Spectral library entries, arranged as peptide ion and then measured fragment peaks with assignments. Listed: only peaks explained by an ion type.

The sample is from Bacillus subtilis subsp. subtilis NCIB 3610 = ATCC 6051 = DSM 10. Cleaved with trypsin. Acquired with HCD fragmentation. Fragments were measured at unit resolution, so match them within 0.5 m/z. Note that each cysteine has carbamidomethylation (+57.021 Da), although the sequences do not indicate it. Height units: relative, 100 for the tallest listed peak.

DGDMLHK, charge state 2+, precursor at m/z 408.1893
264.71 : 26 (y4^2)
266.10 : 40 (y2-18)
270.15 : 12 (b3-18)
284.20 : 75 (y2)
288.15 : 61 (b3)
322.31 : 34 (y5^2)
350.80 : 100 (y6^2)
379.21 : 9 (y3-18)
397.27 : 49 (y3)
398.22 : 8 (y3 13C)
399.47 : 58 (parent-18^2)
401.07 : 7 (b4-18)
419.15 : 9 (b4)
528.20 : 72 (y4)
529.23 : 14 (y4 13C)
643.25 : 58 (y5)
644.34 : 11 (y5 13C)
669.14 : 8 (b6)
700.24 : 38 (y6)
701.33 : 8 (y6 13C)
Conf.: almost certain, 99%

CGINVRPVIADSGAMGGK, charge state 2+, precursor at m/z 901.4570
204.06 : 24 (y2)
243.16 : 8 (y3-18)
261.10 : 100 (y3)
303.11 : 13 (a3)
331.01 : 16 (b3)
392.19 : 53 (y4)
445.13 : 12 (b4)
463.17 : 21 (y5)
607.19 : 47 (y7)
700.33 : 13 (b6)
736.49 : 12 (y15^2)
793.09 : 18 (y16^2)
1009.58 : 12 (b9)
1080.53 : 13 (b10)
1102.58 : 17 (y12)
1103.52 : 8 (y12 13C)
1195.58 : 52 (b11)
1196.59 : 22 (b11 13C)
Conf.: almost certain, 99%